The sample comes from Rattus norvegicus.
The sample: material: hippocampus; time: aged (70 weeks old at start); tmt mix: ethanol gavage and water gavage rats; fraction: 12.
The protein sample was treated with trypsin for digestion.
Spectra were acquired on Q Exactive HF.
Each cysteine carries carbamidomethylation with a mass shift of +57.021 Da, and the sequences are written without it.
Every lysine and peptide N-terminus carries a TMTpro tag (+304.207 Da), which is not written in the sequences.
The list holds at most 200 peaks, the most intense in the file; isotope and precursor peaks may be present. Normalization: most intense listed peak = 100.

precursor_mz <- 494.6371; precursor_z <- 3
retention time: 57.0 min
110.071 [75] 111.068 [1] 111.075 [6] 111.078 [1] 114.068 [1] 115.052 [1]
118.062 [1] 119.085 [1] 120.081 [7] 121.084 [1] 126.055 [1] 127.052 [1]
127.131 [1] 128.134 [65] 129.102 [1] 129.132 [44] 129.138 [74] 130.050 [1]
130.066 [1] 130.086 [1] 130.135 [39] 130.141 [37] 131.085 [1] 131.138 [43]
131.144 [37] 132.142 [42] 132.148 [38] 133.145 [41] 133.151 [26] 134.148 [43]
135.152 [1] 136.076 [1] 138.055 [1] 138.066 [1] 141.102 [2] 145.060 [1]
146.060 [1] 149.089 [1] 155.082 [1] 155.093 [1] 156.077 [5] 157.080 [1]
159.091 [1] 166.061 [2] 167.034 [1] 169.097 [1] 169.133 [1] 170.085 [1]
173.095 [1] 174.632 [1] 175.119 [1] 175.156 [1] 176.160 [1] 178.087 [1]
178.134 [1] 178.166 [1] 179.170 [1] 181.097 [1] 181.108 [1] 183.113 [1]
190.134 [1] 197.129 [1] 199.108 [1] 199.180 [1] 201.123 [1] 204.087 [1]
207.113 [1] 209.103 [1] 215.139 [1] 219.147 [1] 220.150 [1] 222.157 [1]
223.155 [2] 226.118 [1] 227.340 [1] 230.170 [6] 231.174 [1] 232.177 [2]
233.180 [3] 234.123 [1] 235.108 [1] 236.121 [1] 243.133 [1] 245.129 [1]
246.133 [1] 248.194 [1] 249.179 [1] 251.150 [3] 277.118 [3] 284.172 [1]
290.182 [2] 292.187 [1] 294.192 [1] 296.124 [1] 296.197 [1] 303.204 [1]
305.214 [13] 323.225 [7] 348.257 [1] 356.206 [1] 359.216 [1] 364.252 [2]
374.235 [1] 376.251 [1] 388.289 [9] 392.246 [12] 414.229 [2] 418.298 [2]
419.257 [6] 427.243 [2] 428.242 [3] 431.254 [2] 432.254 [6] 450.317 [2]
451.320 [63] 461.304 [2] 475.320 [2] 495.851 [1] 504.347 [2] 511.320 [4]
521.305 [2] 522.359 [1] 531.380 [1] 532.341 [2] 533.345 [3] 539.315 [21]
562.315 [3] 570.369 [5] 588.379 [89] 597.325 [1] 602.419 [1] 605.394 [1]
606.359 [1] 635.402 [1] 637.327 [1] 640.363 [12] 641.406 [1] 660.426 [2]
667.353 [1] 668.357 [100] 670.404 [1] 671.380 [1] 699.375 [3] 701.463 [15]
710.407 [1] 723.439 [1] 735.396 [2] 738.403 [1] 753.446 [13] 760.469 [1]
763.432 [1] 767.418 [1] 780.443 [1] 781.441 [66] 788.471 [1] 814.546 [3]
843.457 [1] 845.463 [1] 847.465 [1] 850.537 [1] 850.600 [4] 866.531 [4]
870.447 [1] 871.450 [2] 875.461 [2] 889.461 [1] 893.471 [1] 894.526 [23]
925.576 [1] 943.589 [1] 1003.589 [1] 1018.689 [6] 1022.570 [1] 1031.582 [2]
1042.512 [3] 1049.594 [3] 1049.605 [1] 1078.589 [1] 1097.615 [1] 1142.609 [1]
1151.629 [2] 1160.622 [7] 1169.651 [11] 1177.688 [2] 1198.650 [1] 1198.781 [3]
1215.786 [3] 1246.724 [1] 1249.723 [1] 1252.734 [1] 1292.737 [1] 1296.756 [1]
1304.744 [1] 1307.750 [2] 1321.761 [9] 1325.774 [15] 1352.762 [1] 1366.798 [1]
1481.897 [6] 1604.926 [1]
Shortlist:
- SFELLHK - 99%
Explained intensity: 82% | Backbone bonds with an ion: 6 of 6 | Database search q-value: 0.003 | Taxon: Rattus norvegicus | Neutral mass: 1480.889 Da | Peptide ends: one end was not made by the enzyme
What each peak is: immonium H (110.071), immonium H isotope (111.075), immonium F (120.081), immonium F isotope (121.084), reporter ion (127.131), reporter ion (128.134), reporter ion (129.132), reporter ion (129.138), reporter ion (130.135), reporter ion (130.141), reporter ion (131.138), reporter ion (131.144), reporter ion (132.142), reporter ion (132.148), reporter ion (133.145), reporter ion (133.151), reporter ion (134.148), reporter ion (135.152), int. EL-CO (215.139), int. LH-CO (223.155), int. EL (243.133), int. LH (251.150), int. FE (277.118), cleaved tag (305.214), a1 (364.252), b1 (392.246), y1 (451.320), a2 (511.320), b2-H2O (521.305), b2 (539.315), y2-H2O (570.369), y2 (588.379), a3 (640.363), b3 (668.357), y3 (701.463), a4 (753.446), b4-H2O (763.432), b4 (781.441), y4 (814.546), a5 (866.531), b5 (894.526), y5-H2O (925.576), y5 (943.589), a6 (1003.589), b6 (1031.582), precursor (1481.897)